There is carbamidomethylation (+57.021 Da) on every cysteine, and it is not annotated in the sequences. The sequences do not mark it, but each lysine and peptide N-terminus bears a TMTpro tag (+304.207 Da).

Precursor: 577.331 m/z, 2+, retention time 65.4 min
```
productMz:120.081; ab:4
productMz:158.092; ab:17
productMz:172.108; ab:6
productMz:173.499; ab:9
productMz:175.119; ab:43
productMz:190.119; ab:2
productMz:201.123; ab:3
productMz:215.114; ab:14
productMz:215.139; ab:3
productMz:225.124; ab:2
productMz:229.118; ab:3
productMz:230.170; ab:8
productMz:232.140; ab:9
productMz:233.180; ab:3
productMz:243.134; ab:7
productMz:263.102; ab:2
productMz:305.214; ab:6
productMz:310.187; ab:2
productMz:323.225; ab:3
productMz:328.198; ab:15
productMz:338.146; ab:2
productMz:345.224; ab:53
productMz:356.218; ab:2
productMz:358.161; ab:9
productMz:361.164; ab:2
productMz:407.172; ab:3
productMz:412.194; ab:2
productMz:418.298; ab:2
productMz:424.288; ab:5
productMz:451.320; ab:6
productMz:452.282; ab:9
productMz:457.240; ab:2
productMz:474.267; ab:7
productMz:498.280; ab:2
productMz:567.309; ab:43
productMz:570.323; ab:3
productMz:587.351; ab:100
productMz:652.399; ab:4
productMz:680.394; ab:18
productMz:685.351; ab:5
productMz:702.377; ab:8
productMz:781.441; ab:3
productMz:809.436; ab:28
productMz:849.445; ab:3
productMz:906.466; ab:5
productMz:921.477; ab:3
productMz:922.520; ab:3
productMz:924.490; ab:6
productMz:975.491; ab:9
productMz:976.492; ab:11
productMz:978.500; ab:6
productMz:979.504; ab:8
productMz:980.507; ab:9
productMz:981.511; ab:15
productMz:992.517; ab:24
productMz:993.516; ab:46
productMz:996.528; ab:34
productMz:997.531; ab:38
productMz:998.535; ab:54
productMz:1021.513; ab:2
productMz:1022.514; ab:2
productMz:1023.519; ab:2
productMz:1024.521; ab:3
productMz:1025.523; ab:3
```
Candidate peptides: {"FDIELGR": "60%", "FDIEIGR": "40%"}
Neutral mass: 1152.647 Da
Annotated peaks under the best match: 120.081 imm(F); 158.092 y1-NH3; 175.119 y1; 201.123 int. DI-CO; 215.114 y2-NH3; 215.139 int. IE-CO; 225.124 int. IE-H2O; 229.118 int. DI; 232.140 y2; 243.134 int. IE; 305.214 cleaved tag; 328.198 y3-NH3; 345.224 y3; 356.218 int. IEL; 358.161 int. DIE; 424.288 a1; 452.282 b1; 457.240 y4-NH3; 474.267 y4; 567.309 b2; 570.323 y5-NH3; 587.351 y5; 652.399 a3; 680.394 b3; 685.351 y6-NH3; 702.377 y6; 781.441 a4; 809.436 b4; 922.520 b5

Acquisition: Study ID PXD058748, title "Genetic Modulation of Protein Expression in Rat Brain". The sample under study is from Rattus norvegicus. Proteins were subjected to digestion with trypsin. Mass spectrometer Orbitrap Fusion, fragmentation HCD.